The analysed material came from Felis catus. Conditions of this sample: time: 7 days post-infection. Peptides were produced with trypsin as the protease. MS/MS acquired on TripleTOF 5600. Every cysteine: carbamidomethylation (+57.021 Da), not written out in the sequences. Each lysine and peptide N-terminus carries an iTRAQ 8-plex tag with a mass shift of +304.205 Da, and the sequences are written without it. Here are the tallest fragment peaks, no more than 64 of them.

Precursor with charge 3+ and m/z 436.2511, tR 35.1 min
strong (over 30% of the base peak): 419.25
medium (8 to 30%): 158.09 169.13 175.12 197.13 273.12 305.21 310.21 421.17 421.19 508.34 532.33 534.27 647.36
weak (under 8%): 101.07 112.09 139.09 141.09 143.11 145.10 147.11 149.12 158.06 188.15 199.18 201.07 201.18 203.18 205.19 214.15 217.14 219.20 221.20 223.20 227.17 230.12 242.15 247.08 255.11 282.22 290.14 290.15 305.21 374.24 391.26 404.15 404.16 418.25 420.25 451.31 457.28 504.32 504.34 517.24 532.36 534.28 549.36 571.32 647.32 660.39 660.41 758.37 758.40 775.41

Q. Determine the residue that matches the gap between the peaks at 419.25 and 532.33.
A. It works out to 113.08, which fits leucine or isoleucine (L/I) (residue mass 113.08).

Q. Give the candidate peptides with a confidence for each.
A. NLQLLMDR
Estimated probability: 0.99

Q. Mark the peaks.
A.
- 175.12: y1
- 290.15: y2
- 421.19: y3
- 534.27: y4
- 647.36: y5
- 775.41: y6
- 419.25: b1
- 532.33: b2
- 660.41: b3
- 158.09: y1-NH3
- 273.12: y2-NH3
- 404.16: y3-NH3
- 517.24: y4-NH3
- 758.40: y6-NH3
- 391.26: a1
- 504.34: a2
- 199.18: internal-LL-CO
- 214.15: internal-LQ-CO
- 227.17: internal-LL
- 242.15: internal-LQ
- 247.08: internal-MD
- 112.09: imm. R-NH3
- 305.21: intact tag

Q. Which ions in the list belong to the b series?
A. b1, b2 and b3.

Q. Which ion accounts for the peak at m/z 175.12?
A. The ion at m/z 175.12 is y1, corresponding to the last residue (R), charge 1+.

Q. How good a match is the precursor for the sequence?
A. From the calculated m/z, 436.2533, an error of -5.1 ppm follows.